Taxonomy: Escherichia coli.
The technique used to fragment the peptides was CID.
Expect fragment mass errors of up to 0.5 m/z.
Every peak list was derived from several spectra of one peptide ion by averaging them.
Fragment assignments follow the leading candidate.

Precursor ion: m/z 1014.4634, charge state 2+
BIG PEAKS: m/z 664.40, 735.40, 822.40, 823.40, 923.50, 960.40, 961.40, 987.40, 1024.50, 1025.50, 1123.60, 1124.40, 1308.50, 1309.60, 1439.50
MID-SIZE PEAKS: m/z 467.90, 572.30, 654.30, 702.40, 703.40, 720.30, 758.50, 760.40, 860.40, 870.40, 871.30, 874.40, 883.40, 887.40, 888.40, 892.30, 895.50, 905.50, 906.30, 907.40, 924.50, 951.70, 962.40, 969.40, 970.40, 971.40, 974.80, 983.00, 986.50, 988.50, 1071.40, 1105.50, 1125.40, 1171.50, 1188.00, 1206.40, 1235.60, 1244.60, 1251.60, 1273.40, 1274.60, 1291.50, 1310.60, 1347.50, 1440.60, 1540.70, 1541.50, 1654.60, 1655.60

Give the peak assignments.
| m/z | ion |
|---|---|
| 664.40 | y5 |
| 735.40 | y6 |
| 822.40 | y7 |
| 923.50 | y8 |
| 1024.50 | y9 |
| 1123.60 | y10 |
| 1251.60 | y11 |
| 1308.50 | y12 |
| 1540.70 | y14 |
| 720.30 | b6 |
| 1105.50 | b10 |
| 1206.40 | b11 |
| 572.30 | b5-NH3 |
| 887.40 | b8-H2O |
| 888.40 | b8-NH3 |
| 986.50 | b9-H2O |
| 987.40 | b9-NH3 |
| 1347.50 | b13-NH3 |
| 905.50 | b8 or y8-H2O |
| 823.40 | y7 isotope |
| 924.50 | y8 isotope |
| 988.50 | b9-NH3 isotope |
| 1025.50 | y9 isotope |
| 1124.40 | y10 isotope |
| 1309.60 | y12 isotope |
| 1541.50 | y14 isotope |

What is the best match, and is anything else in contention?
NMQNTMGQVTTSAEQM(ox)LK
Conf.: near certain

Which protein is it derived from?
ATP-dependent lipid A-core flippase (msbA, P60752), residues 195 to 212.

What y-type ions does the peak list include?
y5, y6, y7, y8, y9, y10, y11, y12 and y14.

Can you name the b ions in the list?
b6, b10 and b11.